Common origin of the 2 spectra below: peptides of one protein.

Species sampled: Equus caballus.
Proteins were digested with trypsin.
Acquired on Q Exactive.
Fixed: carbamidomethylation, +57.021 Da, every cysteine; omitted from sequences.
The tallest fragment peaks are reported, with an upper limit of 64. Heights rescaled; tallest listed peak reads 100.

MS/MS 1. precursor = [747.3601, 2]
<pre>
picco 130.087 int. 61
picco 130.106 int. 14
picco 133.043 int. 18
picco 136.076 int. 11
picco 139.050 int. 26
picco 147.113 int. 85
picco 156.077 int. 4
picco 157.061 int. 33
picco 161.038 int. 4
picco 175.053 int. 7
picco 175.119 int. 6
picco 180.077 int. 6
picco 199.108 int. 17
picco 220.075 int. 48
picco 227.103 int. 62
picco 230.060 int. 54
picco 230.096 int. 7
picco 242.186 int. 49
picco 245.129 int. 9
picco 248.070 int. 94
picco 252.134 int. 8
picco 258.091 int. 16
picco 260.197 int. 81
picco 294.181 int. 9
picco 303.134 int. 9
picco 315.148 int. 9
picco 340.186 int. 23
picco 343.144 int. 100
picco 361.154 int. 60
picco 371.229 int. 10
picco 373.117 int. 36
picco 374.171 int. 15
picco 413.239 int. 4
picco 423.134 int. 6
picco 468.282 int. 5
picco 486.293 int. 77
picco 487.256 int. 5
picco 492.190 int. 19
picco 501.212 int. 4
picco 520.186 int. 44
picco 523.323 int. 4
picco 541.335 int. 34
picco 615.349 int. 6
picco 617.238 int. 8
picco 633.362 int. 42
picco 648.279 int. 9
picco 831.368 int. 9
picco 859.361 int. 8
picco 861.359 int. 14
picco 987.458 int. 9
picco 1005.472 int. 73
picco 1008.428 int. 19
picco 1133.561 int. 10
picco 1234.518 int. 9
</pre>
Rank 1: CSLKPCDFPEIK (prob. 0.99)
Ion assignments:
130.087: y1-NH3
133.043: a1
147.113: y1
199.108: int(PE-CO)
220.075: a2
227.103: int(PE)
230.060: b2-H2O
230.096: int(PC-CO)
242.186: y2-H2O
245.129: int(FP)
248.070: b2
258.091: int(PC)
260.197: y2
340.186: int(PEI)
343.144: b3-H2O
361.154: b3
371.229: y3-H2O
373.117: int(PCD)
374.171: int(FPE)
423.134: int(CDF)
468.282: y4-H2O
486.293: y4
487.256: int(FPEI)
501.212: int(KPCD)
520.186: int(PCDF)
615.349: y5-H2O
617.238: int(PCDFP)
633.362: y5
861.359: b7
987.458: y8-H2O
1005.472: y8
1008.428: b8
1133.561: y9
1234.518: b10

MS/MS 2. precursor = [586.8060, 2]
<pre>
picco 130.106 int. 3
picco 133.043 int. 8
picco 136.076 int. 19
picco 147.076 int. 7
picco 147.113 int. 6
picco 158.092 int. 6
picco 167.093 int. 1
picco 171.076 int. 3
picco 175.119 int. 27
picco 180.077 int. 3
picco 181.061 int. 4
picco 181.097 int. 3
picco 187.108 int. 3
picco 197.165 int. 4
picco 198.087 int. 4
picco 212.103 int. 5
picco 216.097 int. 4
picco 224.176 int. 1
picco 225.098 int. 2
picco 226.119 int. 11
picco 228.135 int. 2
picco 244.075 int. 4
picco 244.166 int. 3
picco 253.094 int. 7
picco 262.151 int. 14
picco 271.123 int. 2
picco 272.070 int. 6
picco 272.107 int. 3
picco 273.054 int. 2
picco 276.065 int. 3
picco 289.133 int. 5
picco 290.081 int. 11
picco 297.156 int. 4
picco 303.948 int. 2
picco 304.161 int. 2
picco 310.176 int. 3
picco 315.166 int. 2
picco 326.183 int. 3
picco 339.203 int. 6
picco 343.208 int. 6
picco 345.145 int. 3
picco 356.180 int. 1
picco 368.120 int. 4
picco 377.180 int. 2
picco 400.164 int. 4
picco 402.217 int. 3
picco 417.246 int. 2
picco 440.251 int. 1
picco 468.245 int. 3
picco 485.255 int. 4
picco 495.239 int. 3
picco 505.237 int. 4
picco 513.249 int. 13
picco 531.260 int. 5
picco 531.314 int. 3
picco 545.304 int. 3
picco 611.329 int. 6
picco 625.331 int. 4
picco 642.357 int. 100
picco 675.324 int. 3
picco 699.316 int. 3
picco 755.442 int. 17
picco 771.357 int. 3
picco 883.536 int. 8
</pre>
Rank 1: ECKIPQIER (prob. 0.90)
Ion assignments:
133.043: C(cam) immonium
158.092: y1-NH3
175.119: y1
226.119: int(PQ)
272.070: b2-H2O
289.133: int(CK)
290.081: b2
304.161: y2
339.203: int(IPQ)
400.164: b3-H2O
402.217: int(CKI)
417.246: y3
468.245: int(PQIE)
513.249: b4-H2O
531.260: b4
545.304: y4
625.331: y5-NH3
642.357: y5
755.442: y6
883.536: y7

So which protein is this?
Complement factor H (CFH, F7E3H8).

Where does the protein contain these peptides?
CSLKPCDFPEIK (328-339), ECKIPQIER (576-584).

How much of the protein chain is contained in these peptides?
Covered residues: 21/1192 (2%).